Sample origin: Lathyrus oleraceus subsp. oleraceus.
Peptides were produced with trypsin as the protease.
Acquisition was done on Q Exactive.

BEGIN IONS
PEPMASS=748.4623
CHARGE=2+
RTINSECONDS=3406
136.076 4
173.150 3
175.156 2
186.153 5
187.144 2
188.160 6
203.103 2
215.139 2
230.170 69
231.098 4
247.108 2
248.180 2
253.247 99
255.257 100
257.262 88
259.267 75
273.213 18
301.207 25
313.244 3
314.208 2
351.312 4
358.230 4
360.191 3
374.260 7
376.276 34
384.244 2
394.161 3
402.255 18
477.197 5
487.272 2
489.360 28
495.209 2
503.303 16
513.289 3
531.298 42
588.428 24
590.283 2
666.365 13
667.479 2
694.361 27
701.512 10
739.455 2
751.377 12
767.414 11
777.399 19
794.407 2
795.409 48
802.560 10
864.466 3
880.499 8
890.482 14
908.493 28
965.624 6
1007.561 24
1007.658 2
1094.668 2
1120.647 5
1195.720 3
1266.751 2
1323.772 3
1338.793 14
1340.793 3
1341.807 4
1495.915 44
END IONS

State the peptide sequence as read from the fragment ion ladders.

For the precursor at m/z 748.4623 in charge state 2+, the neutral mass is 1494.910 Da.

Here is the y series, read from the C-terminus and starting from water plus a proton (19.018):
y1 376.276: +357.258 = K(+229.16)
y2 489.360: +113.084 = L/I
y3 588.428: +99.068 = V
y4 701.512: +113.084 = L/I
y5 802.560: +101.048 = T
y6 965.624: +163.064 = Y
y7 1094.668: +129.044 = E
y8 1195.720: +101.052 = T
Whole peptide (MH+) minus the last y ion: 300.20 = A with the terminal +229.16

b ions in order from the N-terminus, measured from a proton (1.007):
b1 301.207: +300.200 = A with the terminal +229.16
b2 402.255: +101.048 = T
b3 531.298: +129.043 = E
b4 694.361: +163.063 = Y
b5 795.409: +101.048 = T
b6 908.493: +113.084 = L/I
b7 1007.561: +99.068 = V
b8 1120.647: +113.086 = L/I
How far from the last b ion to MH+ minus water? 357.26 = K(+229.16)

Match = (+229.16)-ATEYTIVLK(+229.16), mass (calc.) = 1494.906 Da. The steps do not tell L from I, so the letters chosen there are not shown by the ladders.

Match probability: 99%
Assignments:
* 136.076 = imm Y
* 187.144 = int. TI-CO
* 203.103 = int. TE-CO
* 215.139 = int. TI
* 230.170 = tag ion
* 231.098 = int. TE
* 273.213 = a1
* 301.207 = b1
* 314.208 = int. TIV
* 374.260 = a2
* 376.276 = y1
* 384.244 = b2-H2O
* 394.161 = int. TEY
* 402.255 = b2
* 489.360 = y2
* 495.209 = int. TEYT
* 503.303 = a3
* 513.289 = b3-H2O
* 531.298 = b3
* 588.428 = y3
* 666.365 = a4
* 694.361 = b4
* 701.512 = y4
* 739.455 = precursor-H2O++
* 767.414 = a5
* 777.399 = b5-H2O
* 795.409 = b5
* 802.560 = y5
* 880.499 = a6
* 890.482 = b6-H2O
* 908.493 = b6
* 965.624 = y6
* 1007.561 = b7
* 1094.668 = y7
* 1120.647 = b8
* 1195.720 = y8
* 1495.915 = precursor